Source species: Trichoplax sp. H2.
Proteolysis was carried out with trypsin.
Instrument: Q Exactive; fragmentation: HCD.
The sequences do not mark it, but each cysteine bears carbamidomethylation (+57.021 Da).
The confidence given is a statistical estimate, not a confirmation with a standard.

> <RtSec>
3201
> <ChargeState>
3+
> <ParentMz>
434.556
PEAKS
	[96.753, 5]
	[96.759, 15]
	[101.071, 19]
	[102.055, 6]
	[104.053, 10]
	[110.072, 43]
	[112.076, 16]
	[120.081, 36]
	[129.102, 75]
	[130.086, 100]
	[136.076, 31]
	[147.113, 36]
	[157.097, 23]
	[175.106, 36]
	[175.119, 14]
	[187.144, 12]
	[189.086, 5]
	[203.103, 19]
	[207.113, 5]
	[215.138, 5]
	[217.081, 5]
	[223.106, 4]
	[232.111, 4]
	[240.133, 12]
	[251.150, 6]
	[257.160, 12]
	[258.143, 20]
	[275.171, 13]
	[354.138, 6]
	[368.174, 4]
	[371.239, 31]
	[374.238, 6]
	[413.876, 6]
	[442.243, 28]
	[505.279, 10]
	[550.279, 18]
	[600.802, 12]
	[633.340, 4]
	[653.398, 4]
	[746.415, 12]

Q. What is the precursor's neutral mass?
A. 1300.646 Da. Working: subtract the proton mass 1.00728 from the m/z, then multiply by 3.

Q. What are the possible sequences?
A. {"TTSEHLQMVQK": 0.99}

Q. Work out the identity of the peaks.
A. {"y1": 147.113, "y2": 275.171, "y3": 374.238, "y4": 505.279, "y5": 633.340, "y6": 746.415, "y7^2": 442.243, "y9^2": 550.279, "y10^2": 600.802, "b2": 203.103, "y1-H2O": 129.102, "y1-NH3": 130.086, "y2-H2O": 257.160, "y2-NH3": 258.143, "a2": 175.106, "TS internal": 189.086, "SE internal": 217.081, "HL internal": 251.150, "SEH internal": 354.138, "immonium Q": 101.071, "immonium E": 102.055, "immonium M": 104.053, "immonium H": 110.072}